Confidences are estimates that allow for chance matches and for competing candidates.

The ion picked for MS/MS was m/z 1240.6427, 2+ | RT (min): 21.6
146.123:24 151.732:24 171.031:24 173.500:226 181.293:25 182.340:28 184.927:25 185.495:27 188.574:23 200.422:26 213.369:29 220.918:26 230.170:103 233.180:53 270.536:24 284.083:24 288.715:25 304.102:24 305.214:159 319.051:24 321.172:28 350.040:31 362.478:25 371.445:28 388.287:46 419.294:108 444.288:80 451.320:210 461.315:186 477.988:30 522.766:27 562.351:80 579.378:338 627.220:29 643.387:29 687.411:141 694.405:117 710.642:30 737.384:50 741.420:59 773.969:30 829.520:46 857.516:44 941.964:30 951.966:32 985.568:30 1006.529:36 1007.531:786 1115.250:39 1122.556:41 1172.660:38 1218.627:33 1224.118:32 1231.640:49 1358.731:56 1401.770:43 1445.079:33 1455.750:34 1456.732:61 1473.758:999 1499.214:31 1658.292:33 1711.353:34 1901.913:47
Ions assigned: {"451.320": "y1", "579.378": "y2", "694.405": "y3", "1007.531": "y6", "1122.556": "y7", "461.315": "b1", "687.411": "b3", "857.516": "b5", "985.568": "b6", "1358.731": "b10", "1473.758": "b11", "737.384": "b11^2+", "1901.913": "b15", "562.351": "y2-NH3", "741.420": "b4-NH3", "1455.750": "b11-H2O", "1456.732": "b11-NH3", "829.520": "a5", "1231.640": "precursor-H2O^2+", "305.214": "whole tag"}
Assignment: (tmtpro)-RPEAVQNTSADPSEDQK(tmtpro)
How sure: secure, 99%
Molecular formula: C91[13C]14H172N26[15N]4O38
Error: -3.7 ppm
Explained intensity: 67%
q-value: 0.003
Protein match: cGMP-dependent 3',5'-cyclic phosphodiesterase (Pde2a, Q01062)
Species: Rattus norvegicus

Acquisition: The sample was sourced from Rattus norvegicus. Sample conditions: material: whole brain. The peptides come from proteins digested with trypsin. Spectra from Orbitrap Fusion, fragmentation method HCD.